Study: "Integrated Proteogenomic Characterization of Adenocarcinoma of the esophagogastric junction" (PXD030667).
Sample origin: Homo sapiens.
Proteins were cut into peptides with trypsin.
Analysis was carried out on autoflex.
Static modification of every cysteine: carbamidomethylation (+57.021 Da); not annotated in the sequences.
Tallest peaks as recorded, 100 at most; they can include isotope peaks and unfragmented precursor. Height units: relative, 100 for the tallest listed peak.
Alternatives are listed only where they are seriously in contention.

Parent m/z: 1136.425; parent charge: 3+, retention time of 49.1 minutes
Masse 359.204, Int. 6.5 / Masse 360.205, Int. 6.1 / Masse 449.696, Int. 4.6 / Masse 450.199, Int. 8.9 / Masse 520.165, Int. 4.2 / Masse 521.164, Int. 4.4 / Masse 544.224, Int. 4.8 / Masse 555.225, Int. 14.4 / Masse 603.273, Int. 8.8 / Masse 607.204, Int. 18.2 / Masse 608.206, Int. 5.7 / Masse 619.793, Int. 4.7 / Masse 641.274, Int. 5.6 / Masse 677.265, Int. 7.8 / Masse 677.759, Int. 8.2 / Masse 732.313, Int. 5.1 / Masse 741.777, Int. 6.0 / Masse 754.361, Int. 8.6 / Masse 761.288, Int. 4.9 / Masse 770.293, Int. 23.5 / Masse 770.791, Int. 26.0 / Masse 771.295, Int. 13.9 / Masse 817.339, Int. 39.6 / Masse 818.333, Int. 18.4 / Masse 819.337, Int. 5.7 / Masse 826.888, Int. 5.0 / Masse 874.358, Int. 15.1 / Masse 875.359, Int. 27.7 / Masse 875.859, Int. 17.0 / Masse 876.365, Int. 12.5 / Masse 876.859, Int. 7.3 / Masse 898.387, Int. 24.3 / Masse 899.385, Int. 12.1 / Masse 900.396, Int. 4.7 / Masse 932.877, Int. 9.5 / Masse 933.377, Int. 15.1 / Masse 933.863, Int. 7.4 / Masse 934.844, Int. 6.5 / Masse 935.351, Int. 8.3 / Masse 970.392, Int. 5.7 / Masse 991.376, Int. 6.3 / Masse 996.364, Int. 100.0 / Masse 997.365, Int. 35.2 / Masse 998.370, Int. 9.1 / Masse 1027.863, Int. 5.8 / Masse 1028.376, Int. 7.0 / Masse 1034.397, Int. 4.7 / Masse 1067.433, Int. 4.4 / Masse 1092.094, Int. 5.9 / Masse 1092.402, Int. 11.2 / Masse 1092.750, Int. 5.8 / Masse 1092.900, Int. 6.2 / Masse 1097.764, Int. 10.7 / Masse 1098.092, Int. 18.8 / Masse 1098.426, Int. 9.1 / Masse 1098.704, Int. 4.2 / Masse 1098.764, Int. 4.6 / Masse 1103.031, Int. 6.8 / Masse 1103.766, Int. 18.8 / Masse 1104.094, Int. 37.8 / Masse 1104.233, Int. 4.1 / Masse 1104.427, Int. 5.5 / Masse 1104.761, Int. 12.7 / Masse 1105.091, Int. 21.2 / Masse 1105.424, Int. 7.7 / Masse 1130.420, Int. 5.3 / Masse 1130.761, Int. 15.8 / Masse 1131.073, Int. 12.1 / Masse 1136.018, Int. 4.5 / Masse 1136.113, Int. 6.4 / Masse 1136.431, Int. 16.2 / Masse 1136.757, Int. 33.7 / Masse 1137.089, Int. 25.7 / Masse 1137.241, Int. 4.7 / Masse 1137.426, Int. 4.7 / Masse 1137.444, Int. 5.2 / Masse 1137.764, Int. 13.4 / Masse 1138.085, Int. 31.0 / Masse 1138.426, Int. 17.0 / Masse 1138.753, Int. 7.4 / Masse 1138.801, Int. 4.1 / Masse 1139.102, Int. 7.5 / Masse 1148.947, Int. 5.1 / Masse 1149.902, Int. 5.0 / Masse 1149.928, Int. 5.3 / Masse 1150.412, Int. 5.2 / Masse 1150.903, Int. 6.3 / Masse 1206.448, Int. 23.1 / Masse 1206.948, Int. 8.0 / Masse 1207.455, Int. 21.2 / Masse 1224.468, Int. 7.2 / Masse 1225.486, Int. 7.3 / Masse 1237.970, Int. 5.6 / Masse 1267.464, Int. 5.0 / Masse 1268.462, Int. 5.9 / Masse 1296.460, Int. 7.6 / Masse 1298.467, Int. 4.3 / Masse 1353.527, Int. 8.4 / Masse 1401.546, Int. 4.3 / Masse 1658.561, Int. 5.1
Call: M[Oxidation]QEDSPLGGGSS[Phospho]GEDDPLGEEDLPS[Phospho]EEDSPR
Certainty: 50%
Could also be: M[Oxidation]QEDSPLGGGS[Phospho]SGEDDPLGEEDLPS[Phospho]EEDSPR - 45%
Fragment assignments (top candidate):
359.204  y3 +SPR
603.273  y5 +ED
732.313  y6 +E
996.364  y8 +PS[Phospho]
555.225  y9++ +L
1224.468  y10 +D
1353.527  y11 +E
677.265  y11++
741.777  y12++ +E
770.293  y13++ +G
875.359  y15++ +PL
932.877  y16++ +D
1267.464  y23++
520.165  b4
607.204  b5 +S
817.339  b7 +PL
874.358  b8 +G
1658.561  b16
898.387  y8-H3PO4
449.696  y8-H3PO4++
1092.402  y9-NH3
1206.448  y10-H2O
761.288  y13-H2O++
970.392  b10-H2O
1103.766  p-H3PO4+++
1130.420  p-H2O+++
1130.761  p-NH3+++
1136.431  p+++
641.274  PLGEED internal
608.206  b5 13C
770.791  y13++ 13C
771.295  y13++ 13C2
875.859  y15++ 13C
876.365  y15++ 13C2
876.859  y15++ 13C3
899.385  y8-H3PO4 13C
900.396  y8-H3PO4 13C2
933.377  y16++ 13C
997.365  y8 13C
998.370  y8 13C2
1104.094  p-H3PO4+++ 13C
1104.427  p-H3PO4+++ 13C2
1104.761  p-H3PO4+++ 13C3
1136.757  p+++ 13C
1137.089  p+++ 13C2
1137.426  p+++ 13C3
1207.455  y10-H2O 13C